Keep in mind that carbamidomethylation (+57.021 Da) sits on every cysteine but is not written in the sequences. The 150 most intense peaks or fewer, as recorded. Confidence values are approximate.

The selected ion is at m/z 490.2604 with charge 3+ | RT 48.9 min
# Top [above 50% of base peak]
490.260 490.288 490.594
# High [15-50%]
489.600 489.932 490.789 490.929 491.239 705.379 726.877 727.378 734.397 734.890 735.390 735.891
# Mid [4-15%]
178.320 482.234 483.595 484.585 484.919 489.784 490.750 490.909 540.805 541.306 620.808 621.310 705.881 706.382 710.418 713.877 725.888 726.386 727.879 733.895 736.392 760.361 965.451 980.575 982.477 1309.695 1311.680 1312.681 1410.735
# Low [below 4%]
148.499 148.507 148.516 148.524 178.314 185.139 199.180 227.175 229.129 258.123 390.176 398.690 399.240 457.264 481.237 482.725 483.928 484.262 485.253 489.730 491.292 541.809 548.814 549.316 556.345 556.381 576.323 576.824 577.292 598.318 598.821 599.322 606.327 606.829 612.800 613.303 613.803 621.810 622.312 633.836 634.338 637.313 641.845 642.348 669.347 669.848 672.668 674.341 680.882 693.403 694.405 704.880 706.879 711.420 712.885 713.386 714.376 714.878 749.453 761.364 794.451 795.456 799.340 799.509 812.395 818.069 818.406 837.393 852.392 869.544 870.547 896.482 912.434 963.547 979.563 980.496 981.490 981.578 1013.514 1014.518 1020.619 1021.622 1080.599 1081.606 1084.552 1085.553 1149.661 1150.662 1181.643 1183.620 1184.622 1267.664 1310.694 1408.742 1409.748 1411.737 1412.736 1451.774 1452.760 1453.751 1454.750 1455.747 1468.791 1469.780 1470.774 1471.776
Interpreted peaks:
y7++	399.24
y10++ +AID	548.81
y11++ +D	606.33
y12++ +A	641.85
z4+	457.26
z8+	896.48
z10+ +AI	1080.60
z10++	540.81
z11++ +D	598.32
z12++ +A	633.84
b2+ +WA	258.12
c3+ +WAD	390.18
c7+	760.36
c9+ +RP	1013.51
c10+ +A	1084.55
c11+ +V	1183.62
c12+ +Q	1311.68
z6+H+	711.42
z10+H+	1081.61
parent-NH3+++	484.59
parent+++	490.26
parent++	734.89
parent-NH3+++ iso1	484.92
parent-NH3+++ iso2	485.25
parent+++ iso1	490.59
z10++ iso1	541.31
z10++ iso2	541.81
y10++ iso1	549.32
z11++ iso1	598.82
z11++ iso2	599.32
y11++ iso1	606.83
z12++ iso1	634.34
y12++ iso1	642.35
parent++ iso1	735.39
parent++ iso2	735.89
parent++ iso3	736.39
c7+ iso1	761.36
c9+ iso1	1014.52
c10+ iso1	1085.55
c11+ iso1	1184.62
c12+ iso1	1312.68
Match: WADAIDARPAVQR [99%]
PTMs: none | Chemical formula: C64H101N21O19 | Calculated monoisotopic mass: 1467.7583 Da | Precursor mass error: +0.8 ppm | Share of listed intensity explained: 36% | Bonds covered: 10 of 12 | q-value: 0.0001 | Observed mass: 1467.759 Da | Stretches of unproven order: A4-I5, R8-P9

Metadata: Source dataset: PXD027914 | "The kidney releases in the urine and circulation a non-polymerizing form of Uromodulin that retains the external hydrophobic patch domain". Conditions of this sample: organism: Homo sapiens; method: Orbitrap Fusion Lumos, trypsin digest, EThcD. Enzyme used for proteolysis: trypsin. Frag. method: EThcD.